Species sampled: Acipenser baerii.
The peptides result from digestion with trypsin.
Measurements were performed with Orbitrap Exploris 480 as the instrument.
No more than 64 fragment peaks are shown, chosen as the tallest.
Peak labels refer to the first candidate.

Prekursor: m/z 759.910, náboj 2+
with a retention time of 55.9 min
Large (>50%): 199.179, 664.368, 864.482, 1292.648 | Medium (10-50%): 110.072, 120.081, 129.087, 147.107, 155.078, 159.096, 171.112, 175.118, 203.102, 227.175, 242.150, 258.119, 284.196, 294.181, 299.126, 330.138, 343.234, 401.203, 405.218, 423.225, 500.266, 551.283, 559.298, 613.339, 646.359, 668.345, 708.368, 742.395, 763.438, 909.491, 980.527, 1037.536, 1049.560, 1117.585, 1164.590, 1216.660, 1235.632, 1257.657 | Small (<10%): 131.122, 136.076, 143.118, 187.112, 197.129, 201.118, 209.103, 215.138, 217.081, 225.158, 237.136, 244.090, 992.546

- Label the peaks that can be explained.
    199.179 a2
  1292.648 y12
  664.368 y5
  864.482 y7
  1164.590 y10
  242.150 internal IQ
  1049.560 y9
  284.196 b3
  227.175 b2
  551.283 y4
  120.081 F immonium
  763.438 y6
  405.218 y3-H2O
  294.181 y2
  1235.632 y11
  171.112 internal LG
  646.359 y5-H2O
  423.225 y3
  992.546 y8
  143.118 internal LG-CO

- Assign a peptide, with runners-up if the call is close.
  {"LLGADGQTVIQEFK": 0.99}

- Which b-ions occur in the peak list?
  b2 and b3.

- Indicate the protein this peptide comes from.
  F-box only protein 50 (nccrp1, A0AAD8CNP9, Acipenser oxyrinchus), residues 161 to 174.

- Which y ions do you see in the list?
  y2, y3, y4, y5, y6, y7, y8, y9, y10, y11 and y12.

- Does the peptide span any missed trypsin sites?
  The peptide contains none.